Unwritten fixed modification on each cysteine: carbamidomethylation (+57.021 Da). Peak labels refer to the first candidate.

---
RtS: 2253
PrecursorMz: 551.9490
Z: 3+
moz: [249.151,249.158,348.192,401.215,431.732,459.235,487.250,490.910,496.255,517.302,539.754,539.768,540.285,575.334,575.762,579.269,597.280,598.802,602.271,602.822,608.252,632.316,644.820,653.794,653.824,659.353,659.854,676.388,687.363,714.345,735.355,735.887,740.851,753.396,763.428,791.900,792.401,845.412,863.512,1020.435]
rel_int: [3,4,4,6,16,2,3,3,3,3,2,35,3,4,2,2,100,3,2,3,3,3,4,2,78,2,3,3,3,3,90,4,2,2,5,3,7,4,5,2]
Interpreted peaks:
- 348.19: b3
- 401.22: y3
- 431.73: y7^2+
- 487.25: y8-H2O^2+
- 496.26: y8^2+
- 539.77: y9^2+
- 540.29: y4-NH3
- 597.28: y10^2+
- 644.82: y11-H2O^2+
- 653.82: y11^2+
- 687.36: y5-NH3
- 735.36: y12^2+
- 791.90: y13^2+
Call: ALYIDSEGTFRPER - 0.99
Formula: C73H112N20O24 | Calculated monoisotopic mass: 1652.8158 Da | Bonds covered: 8 of 13 | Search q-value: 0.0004 | Protein's organism: Candidatus Lokiarchaeum | Precursor neutral mass: 1652.825 Da | Order not shown by the fragments: G8-R11, P12-R14

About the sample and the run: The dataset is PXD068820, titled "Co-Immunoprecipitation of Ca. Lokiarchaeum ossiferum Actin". The biological material was derived from Candidatus Lokiarchaeum ossiferum. The sample: material: formaldehyde-crosslinked cell lysate; treatment: anti-Lokiactin antibody pull-down; extract: immunoprecipitation, on-bead digest. The digesting enzyme was trypsin. Analysis was carried out on timsTOF HT.